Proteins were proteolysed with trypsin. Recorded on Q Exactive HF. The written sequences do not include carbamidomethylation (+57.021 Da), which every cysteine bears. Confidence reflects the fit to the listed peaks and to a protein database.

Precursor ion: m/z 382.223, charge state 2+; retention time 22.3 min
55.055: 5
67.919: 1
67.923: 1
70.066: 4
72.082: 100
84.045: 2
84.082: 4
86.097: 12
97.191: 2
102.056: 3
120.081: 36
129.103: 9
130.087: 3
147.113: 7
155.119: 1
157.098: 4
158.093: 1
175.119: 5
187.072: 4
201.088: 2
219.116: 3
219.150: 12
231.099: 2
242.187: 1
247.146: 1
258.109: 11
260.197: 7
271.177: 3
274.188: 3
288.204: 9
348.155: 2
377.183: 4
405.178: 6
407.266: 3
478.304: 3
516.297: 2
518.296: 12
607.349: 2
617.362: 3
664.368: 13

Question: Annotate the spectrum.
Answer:
  147.113 y1 +K
  260.197 y2 +I
  407.266 y3 +F
  478.304 y4 +A
  607.349 y5 +E
  664.368 y6 +G
  157.098 b2 +VG
  130.087 y1-NH3
  242.187 y2-H2O
  129.103 a2
  187.072 int. GE
  201.088 int. EA
  258.109 int. GEA
  348.155 int. EAF
  405.178 int. GEAF
  72.082 imm V
  84.045 imm E-H2O
  84.082 imm K-NH3
  86.097 imm L/I
  102.056 imm E
  120.081 imm F

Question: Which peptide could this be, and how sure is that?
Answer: VGEAFIK, probability 99%

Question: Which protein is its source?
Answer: Glycerol-3-phosphate dehydrogenase [NAD(+)] (Gpdh, O96558, Locusta migratoria), residues 274 to 280.

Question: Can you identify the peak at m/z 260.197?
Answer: That peak, m/z 260.197, is y2: the last 2 residues (IK), charge 1+.